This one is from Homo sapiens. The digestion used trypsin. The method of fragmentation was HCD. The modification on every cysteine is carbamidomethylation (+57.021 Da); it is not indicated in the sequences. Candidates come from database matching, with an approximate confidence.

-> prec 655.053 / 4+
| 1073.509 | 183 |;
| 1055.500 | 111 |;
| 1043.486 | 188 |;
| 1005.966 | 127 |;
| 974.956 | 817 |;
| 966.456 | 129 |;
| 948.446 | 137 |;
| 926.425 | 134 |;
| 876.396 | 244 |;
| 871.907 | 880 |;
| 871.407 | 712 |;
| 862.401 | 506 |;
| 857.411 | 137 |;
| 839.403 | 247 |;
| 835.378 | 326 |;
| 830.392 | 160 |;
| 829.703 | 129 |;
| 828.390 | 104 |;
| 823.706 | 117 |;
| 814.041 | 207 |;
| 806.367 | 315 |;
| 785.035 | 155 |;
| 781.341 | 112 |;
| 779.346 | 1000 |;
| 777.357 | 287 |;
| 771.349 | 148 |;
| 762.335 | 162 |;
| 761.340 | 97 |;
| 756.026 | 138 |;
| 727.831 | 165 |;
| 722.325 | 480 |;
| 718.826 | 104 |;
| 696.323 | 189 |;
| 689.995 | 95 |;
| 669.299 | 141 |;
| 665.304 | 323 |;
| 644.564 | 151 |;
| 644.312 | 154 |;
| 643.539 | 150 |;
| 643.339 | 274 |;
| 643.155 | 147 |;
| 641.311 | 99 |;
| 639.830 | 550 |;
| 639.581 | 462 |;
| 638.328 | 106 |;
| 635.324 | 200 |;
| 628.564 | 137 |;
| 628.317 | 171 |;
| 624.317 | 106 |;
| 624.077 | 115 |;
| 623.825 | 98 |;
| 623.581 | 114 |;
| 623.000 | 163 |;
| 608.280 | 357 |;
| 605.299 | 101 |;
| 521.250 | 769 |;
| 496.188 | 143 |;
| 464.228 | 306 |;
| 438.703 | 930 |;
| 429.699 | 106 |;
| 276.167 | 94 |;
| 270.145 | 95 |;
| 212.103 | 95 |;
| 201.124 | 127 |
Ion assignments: 276.167 -> y2+ +SR[Methyl] | 464.228 -> y4+ +GM | 521.250 -> y5+ +G | 608.280 -> y6+ +S | 665.304 -> y7+ +G | 722.325 -> y8+ +G | 779.346 -> y9+ +G | 876.396 -> y10+ +P | 438.703 -> y10++ | 926.425 -> y21++ | 974.956 -> y22++ +P | 1043.486 -> y23++ +H | 777.357 -> y25+++ +PM[Oxidation] | 806.367 -> y26+++ +S | 835.378 -> y27+++ +S | 201.124 -> b2+ +IS | 669.299 -> b6+ | 871.407 -> b18++ | 948.446 -> b20++ +PG | 761.340 -> y9-H2O+ | 429.699 -> y10-H2O++ | 270.145 -> b3-H2O+ | 862.401 -> b18-H2O++ | 641.311 -> a6+ | 212.103 -> int(PGG) | 871.907 -> b18++ iso1
Best hit: ISSPM[Oxidation]HPSAGGQR[Methyl]GGFGSPGGGSGGMSR[Methyl] (moderate)
Measured neutral mass: 2616.183 Da